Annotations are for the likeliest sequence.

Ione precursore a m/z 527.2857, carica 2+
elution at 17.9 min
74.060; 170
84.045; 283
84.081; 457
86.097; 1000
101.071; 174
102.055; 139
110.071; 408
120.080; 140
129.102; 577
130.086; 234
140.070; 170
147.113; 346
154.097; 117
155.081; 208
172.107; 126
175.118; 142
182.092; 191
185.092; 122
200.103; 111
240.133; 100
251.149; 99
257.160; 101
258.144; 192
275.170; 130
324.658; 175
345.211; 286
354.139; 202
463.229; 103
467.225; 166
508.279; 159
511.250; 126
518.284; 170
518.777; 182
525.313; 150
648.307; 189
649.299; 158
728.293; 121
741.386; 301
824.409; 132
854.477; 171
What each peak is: 147.11 -> y1, 275.17 -> y2, 525.31 -> y4, 741.39 -> y6, 854.48 -> y7, 200.10 -> b2, 129.10 -> y1-H2O, 130.09 -> y1-NH3, 257.16 -> y2-H2O, 258.14 -> y2-NH3, 182.09 -> b2-H2O, 511.25 -> b5-H2O, 648.31 -> b6-H2O, 324.66 -> b6-H2O++, 101.07 -> a1, 172.11 -> a2, 518.28 -> precursor-H2O++, 518.78 -> precursor-NH3++, 251.15 -> int(HI), 354.14 -> int(SEH), 467.23 -> int(ISEH), 84.05 -> Imm-E-H2O, 84.08 -> Imm-K-NH3, 86.10 -> Imm-L/I, 102.06 -> Imm-E, 110.07 -> Imm-H
Proposed sequence: QAISEHIQK
Match confidence: secure
Molecular formula: C45H76N14O15; Theoretical neutral mass: 1052.5615 Da; Bond coverage: 5 of 8; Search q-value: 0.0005; Species: Mytilus edulis; Measured neutral mass: 1052.557 Da; Residues the ladder does not order: Q1-A2, S4-E5, H6-I7

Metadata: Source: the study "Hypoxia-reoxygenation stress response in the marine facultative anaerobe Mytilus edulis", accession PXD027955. The analysed material came from Mytilus edulis. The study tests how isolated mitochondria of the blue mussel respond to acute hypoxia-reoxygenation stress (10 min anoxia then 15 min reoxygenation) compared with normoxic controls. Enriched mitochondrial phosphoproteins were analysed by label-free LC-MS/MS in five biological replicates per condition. Experimental condition: material: digestive gland mitochondria; extract: phosphoprotein enrichment; treatment: hypoxia-reoxygenation (10 min anoxia, 15 min reoxygenation). Protease for the digest: trypsin. These spectra were measured on Q Exactive.